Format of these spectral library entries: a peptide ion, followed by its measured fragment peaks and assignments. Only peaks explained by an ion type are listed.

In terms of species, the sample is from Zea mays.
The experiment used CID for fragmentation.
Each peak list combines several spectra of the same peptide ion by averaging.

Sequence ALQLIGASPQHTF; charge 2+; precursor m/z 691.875
185.13/0.04 b2
313.18/0.32 b3
386.18/0.07 y3-18
398.27/0.09 a4
404.19/0.09 y3
409.23/0.05 b4-17
426.26/0.38 b4
464.22/0.02 int PQHT
511.35/0.05 a5
514.24/0.05 y4-18
539.35/0.13 b5
590.80/0.04 y11-18^2+
591.30/0.05 y11-18^2+ iso1
611.28/0.05 y5-18
629.30/0.35 y5
698.31/0.02 y6-18
716.33/0.27 y6
787.36/0.13 y7
826.37/0.15 y8-18
844.38/1.00 y8
939.45/0.04 y9-18
957.47/0.48 y9
979.54/0.02 b10
1052.54/0.03 y10-18
1053.53/0.02 y10-17
1070.54/0.15 y10
Certainty: 0.99

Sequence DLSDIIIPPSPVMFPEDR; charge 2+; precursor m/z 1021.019
431.17/0.15 b4
478.26/0.02 int PPSPV
516.25/0.11 a5
526.24/0.04 b5-18
544.25/0.42 b5
629.34/0.08 a6
636.30/0.29 y11^2+
639.32/0.08 b6-18
657.34/1.00 b6
663.30/0.02 y5
692.84/0.04 y12^2+
742.43/0.09 a7
752.41/0.07 b7-18
770.42/0.79 b7
794.34/0.02 y6
867.47/0.03 b8
990.46/0.06 y8
1174.54/0.05 y10
1271.59/0.68 y11
1384.67/0.07 y12
1497.76/0.03 y13
Certainty: 0.99